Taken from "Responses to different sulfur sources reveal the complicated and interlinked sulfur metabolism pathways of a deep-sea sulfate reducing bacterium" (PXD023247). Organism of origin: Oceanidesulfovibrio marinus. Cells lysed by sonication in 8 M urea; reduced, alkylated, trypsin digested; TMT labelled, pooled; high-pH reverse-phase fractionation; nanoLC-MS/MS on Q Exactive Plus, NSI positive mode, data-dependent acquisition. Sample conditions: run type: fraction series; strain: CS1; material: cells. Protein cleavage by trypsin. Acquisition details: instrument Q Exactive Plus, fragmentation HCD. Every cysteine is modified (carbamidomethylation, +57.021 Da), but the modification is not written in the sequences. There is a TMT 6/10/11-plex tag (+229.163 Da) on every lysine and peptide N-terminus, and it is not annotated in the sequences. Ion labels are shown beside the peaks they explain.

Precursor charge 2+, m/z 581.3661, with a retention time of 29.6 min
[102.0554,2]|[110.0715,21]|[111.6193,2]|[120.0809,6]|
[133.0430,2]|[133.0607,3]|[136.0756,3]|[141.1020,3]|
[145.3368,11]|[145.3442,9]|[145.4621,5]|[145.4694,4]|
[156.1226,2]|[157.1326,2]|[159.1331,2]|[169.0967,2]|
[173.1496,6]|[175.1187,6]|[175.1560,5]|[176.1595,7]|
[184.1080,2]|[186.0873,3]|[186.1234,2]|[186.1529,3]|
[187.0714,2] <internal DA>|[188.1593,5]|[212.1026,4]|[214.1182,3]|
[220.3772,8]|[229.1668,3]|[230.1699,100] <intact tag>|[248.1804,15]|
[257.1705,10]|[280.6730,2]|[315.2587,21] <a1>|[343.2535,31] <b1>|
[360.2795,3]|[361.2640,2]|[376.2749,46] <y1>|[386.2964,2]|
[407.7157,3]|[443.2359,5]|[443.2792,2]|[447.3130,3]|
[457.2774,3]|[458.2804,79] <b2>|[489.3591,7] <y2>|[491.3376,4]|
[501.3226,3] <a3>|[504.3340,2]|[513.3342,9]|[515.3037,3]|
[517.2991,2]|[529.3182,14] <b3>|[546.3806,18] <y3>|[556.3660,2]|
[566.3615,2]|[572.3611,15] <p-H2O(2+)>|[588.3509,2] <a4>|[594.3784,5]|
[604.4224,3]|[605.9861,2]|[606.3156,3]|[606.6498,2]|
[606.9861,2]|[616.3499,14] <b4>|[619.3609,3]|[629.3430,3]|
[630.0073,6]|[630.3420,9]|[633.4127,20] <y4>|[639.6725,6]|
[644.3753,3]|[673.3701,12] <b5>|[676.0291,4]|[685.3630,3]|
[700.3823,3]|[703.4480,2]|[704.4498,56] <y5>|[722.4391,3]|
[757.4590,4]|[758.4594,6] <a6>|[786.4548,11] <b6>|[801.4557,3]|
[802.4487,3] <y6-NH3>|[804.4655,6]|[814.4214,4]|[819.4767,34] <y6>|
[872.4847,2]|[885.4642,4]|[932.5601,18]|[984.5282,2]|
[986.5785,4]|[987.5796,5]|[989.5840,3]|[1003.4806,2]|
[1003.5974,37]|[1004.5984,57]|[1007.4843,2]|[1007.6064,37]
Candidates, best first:
#1 LDASGLK (near certain, 99%)
Chemical formula: C46[13C]8H94N10[15N]2O15
Theoretical neutral mass: 1160.7171 Da
Matched intensity: 52%
Bonds covered: 6 of 6
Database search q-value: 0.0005
Protein: 6,7-dimethyl-8-ribityllumazine synthase (ribH, A0ABX6NGA3)
Position in protein: 11-17
Order not shown by the fragments: none